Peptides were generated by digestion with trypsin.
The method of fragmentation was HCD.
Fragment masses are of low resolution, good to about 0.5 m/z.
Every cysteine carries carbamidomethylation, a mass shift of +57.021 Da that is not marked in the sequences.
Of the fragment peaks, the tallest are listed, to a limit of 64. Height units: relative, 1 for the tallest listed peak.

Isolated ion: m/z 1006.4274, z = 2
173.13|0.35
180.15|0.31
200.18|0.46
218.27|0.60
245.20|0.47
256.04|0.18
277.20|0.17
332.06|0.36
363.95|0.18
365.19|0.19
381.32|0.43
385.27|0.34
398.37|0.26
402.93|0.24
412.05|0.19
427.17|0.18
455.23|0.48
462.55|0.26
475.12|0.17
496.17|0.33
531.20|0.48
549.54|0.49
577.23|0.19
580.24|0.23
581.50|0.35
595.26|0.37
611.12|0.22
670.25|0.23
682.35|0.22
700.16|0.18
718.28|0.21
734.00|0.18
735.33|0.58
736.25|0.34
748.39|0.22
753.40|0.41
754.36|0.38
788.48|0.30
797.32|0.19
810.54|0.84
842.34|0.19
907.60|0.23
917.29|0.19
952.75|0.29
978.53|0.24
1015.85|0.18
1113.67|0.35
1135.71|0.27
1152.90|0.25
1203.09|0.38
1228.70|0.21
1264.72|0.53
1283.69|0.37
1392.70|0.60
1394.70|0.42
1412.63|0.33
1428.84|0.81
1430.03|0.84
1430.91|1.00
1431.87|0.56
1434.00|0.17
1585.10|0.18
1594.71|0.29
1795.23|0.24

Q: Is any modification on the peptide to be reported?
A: No, none to report.

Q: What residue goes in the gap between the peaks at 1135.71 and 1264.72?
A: The interval measures 129.01 and matches glutamate (E), residue mass 129.04.

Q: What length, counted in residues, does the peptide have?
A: Residues: 20.

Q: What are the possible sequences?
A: GGHEDVSAGPVEEQSDEAQA (prob. 0.99)

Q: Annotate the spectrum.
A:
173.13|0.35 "none"
180.15|0.31 "none"
200.18|0.46 "y2-18"
218.27|0.60 "y2"
245.20|0.47 "none"
256.04|0.18 "none"
277.20|0.17 "none"
332.06|0.36 "none"
363.95|0.18 "none"
365.19|0.19 "none"
381.32|0.43 "b4"
385.27|0.34 "none"
398.37|0.26 "none"
402.93|0.24 "none"
412.05|0.19 "none"
427.17|0.18 "none"
455.23|0.48 "none"
462.55|0.26 "none"
475.12|0.17 "none"
496.17|0.33 "b5"
531.20|0.48 "none"
549.54|0.49 "none"
577.23|0.19 "b6-18"
580.24|0.23 "none"
581.50|0.35 "none"
595.26|0.37 "b6"
611.12|0.22 "none"
670.25|0.23 "none"
682.35|0.22 "b7"
700.16|0.18 "none"
718.28|0.21 "none"
734.00|0.18 "none"
735.33|0.58 "none"
736.25|0.34 "none"
748.39|0.22 "y7"
753.40|0.41 "b8"
754.36|0.38 "none"
788.48|0.30 "none"
797.32|0.19 "none"
810.54|0.84 "b9"
842.34|0.19 "none"
907.60|0.23 "b10"
917.29|0.19 "none"
952.75|0.29 "none"
978.53|0.24 "none"
1015.85|0.18 "none"
1113.67|0.35 "none"
1135.71|0.27 "b12"
1152.90|0.25 "none"
1203.09|0.38 "none"
1228.70|0.21 "none"
1264.72|0.53 "b13"
1283.69|0.37 "none"
1392.70|0.60 "b14"
1394.70|0.42 "none"
1412.63|0.33 "none"
1428.84|0.81 "none"
1430.03|0.84 "none"
1430.91|1.00 "none"
1431.87|0.56 "none"
1434.00|0.17 "none"
1585.10|0.18 "none"
1594.71|0.29 "b16"
1795.23|0.24 "none"

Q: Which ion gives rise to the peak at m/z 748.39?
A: The signal at m/z 748.39 is annotated y7: the last 7 residues (QSDEAQA), charge 1+.